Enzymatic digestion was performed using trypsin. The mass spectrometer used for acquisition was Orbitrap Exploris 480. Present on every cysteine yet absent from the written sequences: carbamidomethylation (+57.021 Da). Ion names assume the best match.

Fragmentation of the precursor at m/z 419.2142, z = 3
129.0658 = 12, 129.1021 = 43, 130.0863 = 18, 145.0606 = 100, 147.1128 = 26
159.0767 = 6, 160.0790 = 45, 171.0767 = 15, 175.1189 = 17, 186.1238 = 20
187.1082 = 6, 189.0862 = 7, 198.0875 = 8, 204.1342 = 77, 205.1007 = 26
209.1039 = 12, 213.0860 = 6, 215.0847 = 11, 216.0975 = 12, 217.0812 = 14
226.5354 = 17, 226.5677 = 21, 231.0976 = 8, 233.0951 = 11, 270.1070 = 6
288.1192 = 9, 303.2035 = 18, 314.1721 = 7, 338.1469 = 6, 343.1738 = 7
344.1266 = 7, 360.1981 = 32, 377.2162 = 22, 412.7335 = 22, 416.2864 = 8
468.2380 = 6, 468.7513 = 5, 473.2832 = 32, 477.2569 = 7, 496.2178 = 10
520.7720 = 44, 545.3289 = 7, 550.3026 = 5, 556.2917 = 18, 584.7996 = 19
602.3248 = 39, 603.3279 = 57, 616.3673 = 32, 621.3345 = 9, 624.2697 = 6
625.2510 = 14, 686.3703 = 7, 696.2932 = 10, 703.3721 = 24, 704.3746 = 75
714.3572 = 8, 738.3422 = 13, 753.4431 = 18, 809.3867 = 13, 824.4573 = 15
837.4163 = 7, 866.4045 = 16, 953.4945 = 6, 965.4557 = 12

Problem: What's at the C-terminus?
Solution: Lysine, symbol K.

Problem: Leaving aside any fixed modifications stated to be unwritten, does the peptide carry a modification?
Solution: No, none.

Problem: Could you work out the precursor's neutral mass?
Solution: 1254.621 Da. Working: subtract the proton mass 1.00728 from the m/z, then multiply by 3.

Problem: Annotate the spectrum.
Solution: 147.1128 is y1, 204.1342 is y2, 303.2035 is y3, 416.2864 is y4, 545.3289 is y5, 616.3673 is y6, 377.2162 is y7++, 824.4573 is y8, 412.7335 is y8++, 953.4945 is y9, 477.2569 is y9++, 520.7720 is y10++, 556.2917 is y11++, 584.7996 is y12++, 145.0606 is b2, 216.0975 is b3, 129.1021 is y1-H2O, 130.0863 is y1-NH3, 186.1238 is y2-H2O, 187.1082 is y2-NH3, 198.0875 is b3-H2O, 270.1070 is internal ASE-H2O, 288.1192 is internal ASE, 314.1721 is internal AEL, 338.1469 is internal EAH

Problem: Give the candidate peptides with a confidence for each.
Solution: SGASEAHAELVGK
Reliability: 99%
Apparently also in the isolation window: MTEIGQR (2+), giving 175.1189 is y1, 233.0951 is b2, 360.1981 is y3, 473.2832 is y4, 602.3248 is y5, 703.3721 is y6